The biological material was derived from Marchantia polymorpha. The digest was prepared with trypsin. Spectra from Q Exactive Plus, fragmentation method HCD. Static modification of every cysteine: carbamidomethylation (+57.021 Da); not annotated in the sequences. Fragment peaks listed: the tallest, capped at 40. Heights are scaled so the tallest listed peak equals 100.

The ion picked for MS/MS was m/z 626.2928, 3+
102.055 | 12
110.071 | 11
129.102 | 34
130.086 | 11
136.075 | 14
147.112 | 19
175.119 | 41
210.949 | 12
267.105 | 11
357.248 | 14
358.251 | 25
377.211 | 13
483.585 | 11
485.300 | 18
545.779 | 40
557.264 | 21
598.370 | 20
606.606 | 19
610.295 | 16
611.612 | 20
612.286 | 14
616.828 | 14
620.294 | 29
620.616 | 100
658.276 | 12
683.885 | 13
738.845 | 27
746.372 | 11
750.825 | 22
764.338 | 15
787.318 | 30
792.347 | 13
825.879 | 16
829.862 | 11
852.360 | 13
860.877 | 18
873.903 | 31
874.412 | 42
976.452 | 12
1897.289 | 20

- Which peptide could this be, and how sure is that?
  {"RDEQEEIGREEETTR": "secure"}

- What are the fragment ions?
  immonium E = 102.06; y1 = 175.12; y3 = 377.21; y9^2+ = 545.78; b9^2+ = 557.26; y10^2+ = 610.30; prec-NH3^3+ = 620.62; b5 = 658.28; y12^2+ = 738.85; b12^2+ = 750.83; y6 = 764.34; b6 = 787.32; b13-H2O^2+ = 792.35; y14-NH3^2+ = 852.36; y14^2+ = 860.88

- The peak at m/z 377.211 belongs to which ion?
  m/z 377.211: y3, the last 3 residues (TTR), charge 1+.

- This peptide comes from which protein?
  PGG domain-containing protein (AXG93_3986s1160, A0A176VS49), residues 118 to 132.

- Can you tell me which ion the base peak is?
  The ion prec-NH3^3+ gives the peak at m/z 620.616; it corresponds to the whole peptide after loss of ammonia.